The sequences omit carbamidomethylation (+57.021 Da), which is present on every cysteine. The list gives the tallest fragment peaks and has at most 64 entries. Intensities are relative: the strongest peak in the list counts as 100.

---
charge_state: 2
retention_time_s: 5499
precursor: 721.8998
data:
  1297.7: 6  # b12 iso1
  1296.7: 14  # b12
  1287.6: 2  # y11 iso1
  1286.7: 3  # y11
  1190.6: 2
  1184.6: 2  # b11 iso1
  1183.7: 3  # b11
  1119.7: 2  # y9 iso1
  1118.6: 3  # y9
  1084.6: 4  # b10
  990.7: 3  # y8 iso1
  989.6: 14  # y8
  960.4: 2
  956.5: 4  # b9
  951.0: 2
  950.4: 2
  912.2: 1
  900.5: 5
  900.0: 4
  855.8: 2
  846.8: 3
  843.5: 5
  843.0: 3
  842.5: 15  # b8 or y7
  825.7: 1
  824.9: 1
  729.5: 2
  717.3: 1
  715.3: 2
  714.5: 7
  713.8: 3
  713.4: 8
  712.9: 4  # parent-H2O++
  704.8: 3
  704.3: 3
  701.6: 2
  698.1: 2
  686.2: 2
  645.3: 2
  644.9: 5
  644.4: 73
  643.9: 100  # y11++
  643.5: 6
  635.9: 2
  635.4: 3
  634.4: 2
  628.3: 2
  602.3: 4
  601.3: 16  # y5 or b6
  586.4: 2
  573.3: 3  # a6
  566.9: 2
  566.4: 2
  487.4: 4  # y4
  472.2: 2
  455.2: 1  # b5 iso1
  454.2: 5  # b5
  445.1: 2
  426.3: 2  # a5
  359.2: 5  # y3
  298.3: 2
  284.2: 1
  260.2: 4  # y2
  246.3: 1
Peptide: GVPAEFQLNQVIK (confidence 99%)
Chemical formula: C66H107N17O19
Theoretical neutral mass: 1441.7929 Da
Error: -5.4 ppm
Matched intensity: 55%
Bond coverage: 7 of 12
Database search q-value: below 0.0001
Order taken from the database: G1-V2, P3-A4, F6-N9

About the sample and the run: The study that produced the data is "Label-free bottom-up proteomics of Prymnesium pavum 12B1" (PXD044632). Organism: Prymnesium parvum. Sample conditions: strain: 12B1; material: lyophilized cell pellet; extract: tryptic peptides (urea/SDS lysate). Digestion: trypsin. Acquisition: CID on Orbitrap Fusion. Fragment m/z values are accurate only to about 0.5.